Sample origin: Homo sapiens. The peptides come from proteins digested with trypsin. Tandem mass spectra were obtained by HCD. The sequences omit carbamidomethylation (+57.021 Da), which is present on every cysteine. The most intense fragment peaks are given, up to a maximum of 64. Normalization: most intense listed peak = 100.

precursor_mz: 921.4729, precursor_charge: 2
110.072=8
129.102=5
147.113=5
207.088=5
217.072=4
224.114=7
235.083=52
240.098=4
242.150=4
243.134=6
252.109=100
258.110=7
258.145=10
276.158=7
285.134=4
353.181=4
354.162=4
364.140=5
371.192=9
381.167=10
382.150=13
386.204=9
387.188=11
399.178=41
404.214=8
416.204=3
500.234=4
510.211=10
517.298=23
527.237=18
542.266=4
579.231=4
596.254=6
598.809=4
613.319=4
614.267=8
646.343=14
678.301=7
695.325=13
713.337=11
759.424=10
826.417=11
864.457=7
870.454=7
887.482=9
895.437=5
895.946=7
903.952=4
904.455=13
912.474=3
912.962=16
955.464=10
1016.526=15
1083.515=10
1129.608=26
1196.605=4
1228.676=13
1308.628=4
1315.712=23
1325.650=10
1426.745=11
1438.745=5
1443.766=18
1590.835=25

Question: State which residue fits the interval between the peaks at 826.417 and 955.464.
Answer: The difference is 129.047, which corresponds to glutamate (E), residue mass 129.043.

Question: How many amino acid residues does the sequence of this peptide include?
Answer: It has 15 residues.

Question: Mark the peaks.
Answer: 147.113 y(1), 276.158 y(2), 404.214 y(3), 517.298 y(4), 646.343 y(5), 759.424 y(6), 887.482 y(7), 1016.526 y(8), 1129.608 y(9), 1228.676 y(10), 1315.712 y(11), 1443.766 y(12), 1590.835 y(13), 864.457 y(14)^2+, 252.109 b(2), 399.178 b(3), 527.237 b(4), 614.267 b(5), 713.337 b(6), 826.417 b(7), 955.464 b(8), 1083.515 b(9), 542.266 b(9)^2+, 1196.605 b(10), 598.809 b(10)^2+, 1325.650 b(11), 1438.745 b(12), 129.102 y(1)-18, 258.145 y(2)-18, 386.204 y(3)-18, 387.188 y(3)-17, 870.454 y(7)-17, 1426.745 y(12)-17, 235.083 b(2)-17, 381.167 b(3)-18, 382.150 b(3)-17, 510.211 b(4)-17, 596.254 b(5)-18, 695.325 b(6)-18, 1308.628 b(11)-17, 224.114 a(2), 912.474 precursor-18^2+, 912.962 precursor-17^2+, 240.098 internal EQ-18, 242.150 internal QL, 243.134 internal LE, 258.110 internal EQ, 285.134 internal HF, 353.181 internal LEQ-18, 371.192 internal LEQ, 500.234 internal EQLE, 110.072 Imm-H

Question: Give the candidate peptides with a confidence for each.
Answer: NHFQSVLEQLELQEK (prob. 99%)